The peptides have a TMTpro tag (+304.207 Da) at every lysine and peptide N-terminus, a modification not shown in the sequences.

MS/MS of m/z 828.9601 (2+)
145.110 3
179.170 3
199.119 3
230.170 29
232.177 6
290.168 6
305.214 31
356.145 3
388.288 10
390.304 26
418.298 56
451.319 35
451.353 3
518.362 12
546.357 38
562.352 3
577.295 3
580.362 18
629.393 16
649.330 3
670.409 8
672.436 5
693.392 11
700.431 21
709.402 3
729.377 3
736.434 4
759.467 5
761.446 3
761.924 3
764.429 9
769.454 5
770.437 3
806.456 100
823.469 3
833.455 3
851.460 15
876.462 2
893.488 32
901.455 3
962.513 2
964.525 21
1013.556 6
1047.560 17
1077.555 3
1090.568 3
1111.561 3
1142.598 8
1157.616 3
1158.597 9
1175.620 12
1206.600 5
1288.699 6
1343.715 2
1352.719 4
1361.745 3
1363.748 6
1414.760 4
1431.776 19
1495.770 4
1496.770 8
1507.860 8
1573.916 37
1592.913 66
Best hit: LQM[+15.9949]ASPEEK [very high]
Modified residues: oxidation on M3; Formula: C59[13C]14H123N13[15N]4O23S; Mass error: +0.4 ppm; Share of listed intensity explained: 64%; Protein: PCI domain-containing protein 2 (Pcid2, Q8BFV2); Observed mass: 1655.906 Da; Order taken from the database: none
Interpreted peaks: {"y1 +K": 451.319, "y2 +E": 580.362, "y3 +E": 709.402, "y4 +P": 806.456, "y5 +S": 893.488, "y6 +A": 964.525, "y7 +M[+15.9949]": 1111.561, "b1 +L": 418.298, "b2 +Q": 546.357, "b3 +M[+15.9949]": 693.392, "b4 +A": 764.429, "b5 +S": 851.460, "b7 +PE": 1077.555, "b8 +E": 1206.600, "y2-18": 562.352, "y5-17": 876.462, "y7-64": 1047.560, "y8-64": 1175.620, "b3-64": 629.393, "b4-64": 700.431, "b5-18": 833.455, "b7-64": 1013.556, "b8-64": 1142.598, "a1": 390.304, "a2": 518.362, "a4": 736.434, "a5": 823.469, "PEE internal": 356.145, "intact tag": 305.214}

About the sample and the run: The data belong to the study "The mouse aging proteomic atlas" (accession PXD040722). Source organism: Mus musculus. Recorded for this sample: strain: C57BL/6J; genotype: wild type; mixed in run: ages 6, 15, 24 and 30 months. The peptides result from digestion with trypsin. The peptides were measured on Orbitrap Fusion Lumos.